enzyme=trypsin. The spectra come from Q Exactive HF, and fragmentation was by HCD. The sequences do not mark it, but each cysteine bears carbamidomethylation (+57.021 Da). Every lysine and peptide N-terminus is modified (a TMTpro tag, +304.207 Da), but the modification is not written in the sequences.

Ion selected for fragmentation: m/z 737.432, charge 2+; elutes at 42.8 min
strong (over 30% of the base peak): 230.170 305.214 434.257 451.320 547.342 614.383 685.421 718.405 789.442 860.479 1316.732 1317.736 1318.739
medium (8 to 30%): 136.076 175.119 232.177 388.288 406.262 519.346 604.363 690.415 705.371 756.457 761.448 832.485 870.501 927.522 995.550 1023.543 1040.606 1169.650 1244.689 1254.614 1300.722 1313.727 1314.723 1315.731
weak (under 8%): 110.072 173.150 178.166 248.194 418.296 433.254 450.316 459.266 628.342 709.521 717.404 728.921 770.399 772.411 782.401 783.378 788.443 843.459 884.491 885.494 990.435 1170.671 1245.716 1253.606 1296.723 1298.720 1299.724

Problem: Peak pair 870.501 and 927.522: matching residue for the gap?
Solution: Spacing 57.021 -> glycine (G), residue mass 57.021.

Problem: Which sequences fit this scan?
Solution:
1. ELGNAAYK (near certain)

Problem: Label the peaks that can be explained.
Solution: 136.076 -> imm(Y), 305.214 -> tag ion, 406.262 -> a1, 434.257 -> b1, 451.320 -> y1, 519.346 -> a2, 547.342 -> b2, 604.363 -> b3, 614.383 -> y2, 685.421 -> y3, 690.415 -> a4, 718.405 -> b4, 728.921 -> precursor-NH3^2, 756.457 -> y4, 761.448 -> a5, 772.411 -> b5-NH3, 789.442 -> b5, 832.485 -> a6, 843.459 -> b6-NH3, 860.479 -> b6, 870.501 -> y5, 927.522 -> y6, 995.550 -> a7, 1023.543 -> b7, 1040.606 -> y7

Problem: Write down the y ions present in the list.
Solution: y1, y2, y3, y4, y5, y6 and y7.

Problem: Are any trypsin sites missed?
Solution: Zero missed sites.